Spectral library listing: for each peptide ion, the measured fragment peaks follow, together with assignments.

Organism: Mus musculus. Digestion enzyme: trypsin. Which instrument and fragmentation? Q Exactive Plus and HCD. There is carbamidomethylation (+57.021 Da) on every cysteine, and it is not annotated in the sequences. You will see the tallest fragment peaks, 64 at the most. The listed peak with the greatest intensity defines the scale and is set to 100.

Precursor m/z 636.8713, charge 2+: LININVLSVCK
110.071,24.8
120.081,20.2
129.102,10.1 [y1-H2O]
130.086,4.4 [y1-NH3]
133.043,4.2 [C(cam) immonium]
136.075,11.9
143.118,3.3
147.113,9.0 [y1]
155.081,5.1
175.119,9.0
183.112,6.6
186.123,3.8 [NV-CO internal]
199.180,100.0 [a2]
200.139,25.9 [IN-CO internal]
214.118,6.6 [NV internal]
219.112,5.0
227.175,32.9 [b2]
228.134,25.1 [IN internal]
233.165,3.9
247.107,4.2
265.118,14.1
275.103,3.2
282.181,3.6
289.133,4.5 [y2-H2O]
293.112,9.6
294.180,3.5
302.148,5.8
307.143,37.8 [y2]
327.202,8.0 [INV internal]
341.218,38.6 [b3]
342.177,9.1 [NIN internal]
388.186,3.5
396.223,8.7
406.210,12.4 [y3]
426.306,3.5
441.245,12.9 [NINV internal]
458.247,5.9 [y8-NH3 2+]
488.282,3.4
493.243,33.9 [y4]
495.295,4.8
509.305,3.6
537.308,3.9
554.331,4.9
559.319,11.9
598.368,5.8
606.326,33.0 [y5]
609.335,4.7
619.293,5.6
690.333,16.5
705.394,16.5 [y6]
722.383,24.0
758.395,3.5
802.408,3.3 [y7-NH3]
803.416,8.2
819.438,39.8 [y7]
859.438,7.3
869.449,20.4
898.422,3.9
932.520,15.3 [y8]
942.498,4.3
972.533,3.8
982.533,11.2
1029.553,6.1
1046.564,41.7 [y9]
Match probability: 0.99

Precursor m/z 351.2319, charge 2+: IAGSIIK
60.045,1.3 [S immonium]
69.070,3.0
70.066,2.5
72.081,10.1
74.061,1.0
84.045,1.2
84.081,5.3 [K-NH3 immonium]
86.097,100.0 [L/I immonium]
101.071,1.5
110.072,1.6
120.081,5.8
129.102,9.3 [y1-H2O]
130.086,5.3 [y1-NH3]
131.118,8.2
136.076,4.2
143.118,1.7
147.113,13.5 [y1]
157.061,1.1
157.133,2.5 [a2]
173.128,3.3 [SI-CO internal]
175.119,2.9
185.129,1.3 [b2]
187.144,1.5
191.117,2.6
199.180,8.3 [II-CO internal]
201.123,4.6 [SI internal]
208.096,1.5
216.098,1.1 [AGS internal]
225.123,2.3
227.175,1.6 [II internal]
234.144,1.2
242.149,3.4 [b3]
242.186,1.3 [y2-H2O]
258.144,1.2 [GSI internal]
260.197,10.0 [y2]
274.187,1.0
311.171,2.9 [b4-H2O]
312.153,2.0
317.193,1.0
329.182,3.1 [b4]
330.163,1.7
347.228,3.6
397.245,1.0
424.254,1.3 [b5-H2O]
430.277,1.3
431.279,2.0
458.261,2.8
460.312,9.1 [y4]
476.271,5.4
482.259,1.1
519.295,1.4
570.359,1.9 [y6-H2O]
571.345,7.5 [y6-NH3]
587.369,1.9
588.371,4.7 [y6]
589.356,8.1
590.342,2.0
601.384,2.7
Match probability: 0.99

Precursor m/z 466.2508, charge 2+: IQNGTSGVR
66.379,2.5
69.071,3.2
70.066,14.8
72.082,4.4 [V immonium]
76.707,3.2
84.045,8.8 [Q-NH3 immonium]
84.082,6.2
86.097,100.0 [L/I immonium]
101.072,6.3 [Q immonium]
102.056,10.2
110.072,5.4
115.087,3.0
129.066,3.9
129.103,7.6
131.118,19.9
147.113,5.1
158.093,2.4 [y1-NH3]
173.129,6.3
175.119,18.5 [y1]
196.145,5.7
197.104,2.6
197.129,10.0
208.097,3.8
214.155,5.3 [a2]
221.104,2.5
224.139,2.8 [b2-H2O]
225.099,2.5
225.124,11.9 [b2-NH3]
226.155,2.5
241.082,2.5
242.150,14.8 [b2]
243.110,2.5 [QN internal]
244.166,14.1
253.130,3.3
258.105,2.5
266.619,2.2
272.070,3.4
298.617,6.1
303.178,7.3
312.614,2.3
331.210,5.3 [y3]
355.200,3.0
392.193,4.2
400.706,11.3 [y8-H2O 2+]
416.252,6.6
418.243,8.3 [y4]
432.221,4.1
456.730,2.4
457.224,11.9
458.199,3.0
474.269,2.9
519.290,3.6 [y5]
561.266,5.5
576.312,14.8 [y6]
624.220,2.3
662.302,5.7
672.315,3.0
673.332,6.2 [y7-NH3]
690.357,60.9 [y7]
718.334,2.2
757.349,3.8
775.378,2.4
801.386,12.4 [y8-NH3]
818.412,6.5 [y8]
Match probability: 0.99

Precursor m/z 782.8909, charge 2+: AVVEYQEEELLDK
110.072,36.1
120.081,76.3
129.102,46.6 [y1-H2O]
130.086,22.8 [y1-NH3]
133.060,12.0
136.076,46.1 [Y immonium]
141.102,7.5
143.118,91.8 [a2]
147.113,34.8 [y1]
171.113,100.0 [b2]
175.118,19.2
183.113,17.5
185.128,7.2
200.139,77.7
201.123,38.2 [VE-CO internal]
215.138,12.3
216.097,13.4
217.097,13.1
223.155,28.5
225.159,12.3
226.118,7.4
228.134,40.7
229.118,51.3 [VE internal]
246.145,7.1
251.149,14.0
262.114,23.5
262.143,24.4 [y2]
270.181,32.0 [b3]
282.180,12.2
292.129,18.8 [YQ internal]
300.156,7.0
310.176,6.9
338.181,25.2
343.160,16.5
375.222,25.1 [y3]
399.223,16.2 [b4]
421.170,7.2 [EYQ internal]
446.245,13.3
488.308,32.7 [y4]
617.349,13.4 [y5]
746.397,22.8 [y6]
774.366,14.2
792.335,12.4
857.413,6.8
875.435,46.9 [y7]
922.440,6.7
985.481,7.1 [y8-H2O]
986.464,35.9 [y8-NH3]
1003.499,29.1 [y8]
1045.448,7.1
1061.544,7.0
1090.525,13.4
1091.522,17.4
1166.552,63.5 [y9]
1175.572,6.8
1204.608,7.1
1277.587,7.2 [y10-H2O]
1278.583,12.1 [y10-NH3]
1295.599,45.8 [y10]
1302.581,6.9
1314.603,27.9
1318.640,31.2
1336.658,18.7
1394.668,36.0 [y11]
Match probability: 0.99